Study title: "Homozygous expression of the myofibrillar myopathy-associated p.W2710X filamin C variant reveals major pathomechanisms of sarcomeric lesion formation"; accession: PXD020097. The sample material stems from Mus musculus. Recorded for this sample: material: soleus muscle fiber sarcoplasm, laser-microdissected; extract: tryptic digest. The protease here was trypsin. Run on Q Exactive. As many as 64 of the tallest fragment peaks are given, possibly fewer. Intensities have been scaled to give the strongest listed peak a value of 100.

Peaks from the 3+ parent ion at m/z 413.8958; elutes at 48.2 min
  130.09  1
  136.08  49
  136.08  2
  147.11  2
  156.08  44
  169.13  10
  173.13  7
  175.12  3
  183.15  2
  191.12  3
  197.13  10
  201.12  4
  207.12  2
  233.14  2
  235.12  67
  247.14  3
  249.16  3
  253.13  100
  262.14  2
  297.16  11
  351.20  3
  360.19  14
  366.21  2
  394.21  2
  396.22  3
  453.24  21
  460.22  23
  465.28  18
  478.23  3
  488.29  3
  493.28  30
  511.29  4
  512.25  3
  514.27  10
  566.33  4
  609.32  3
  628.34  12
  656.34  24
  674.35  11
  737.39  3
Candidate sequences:
1) EGKPVYISLPH	0.99
Molecular formula: C58H90N14O16 | Theoretical neutral mass: 1238.6659 Da | Mass error: -0.3 ppm | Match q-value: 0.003 | Protein match: Platelet glycoprotein 4 (Cd36, Q08857) | Termini: one end was not made by the enzyme | Order taken from the database: E1-V5
Peaks accounted for:
  130.09  1 <?>
  136.08  49 <imm. Y>
  136.08  2 <?>
  147.11  2 <?>
  156.08  44 <y1>
  169.13  10 <internal-PV-CO>
  173.13  7 <internal-IS-CO>
  175.12  3 <?>
  183.15  2 <?>
  191.12  3 <?>
  197.13  10 <internal-PV>
  201.12  4 <internal-IS>
  207.12  2 <?>
  233.14  2 <?>
  235.12  67 <y2-H2O>
  247.14  3 <b5-H2O++>
  249.16  3 <?>
  253.13  100 <y2>
  262.14  2 <?>
  297.16  11 <b3-H2O>
  351.20  3 <?>
  360.19  14 <internal-PVY>
  366.21  2 <y3>
  394.21  2 <b4-H2O>
  396.22  3 <?>
  453.24  21 <y4>
  460.22  23 <?>
  465.28  18 <?>
  478.23  3 <?>
  488.29  3 <internal-KPVY>
  493.28  30 <b5-H2O>
  511.29  4 <b5>
  512.25  3 <?>
  514.27  10 <?>
  566.33  4 <y5>
  609.32  3 <?>
  628.34  12 <?>
  656.34  24 <b6-H2O>
  674.35  11 <b6>
  737.39  3 <?>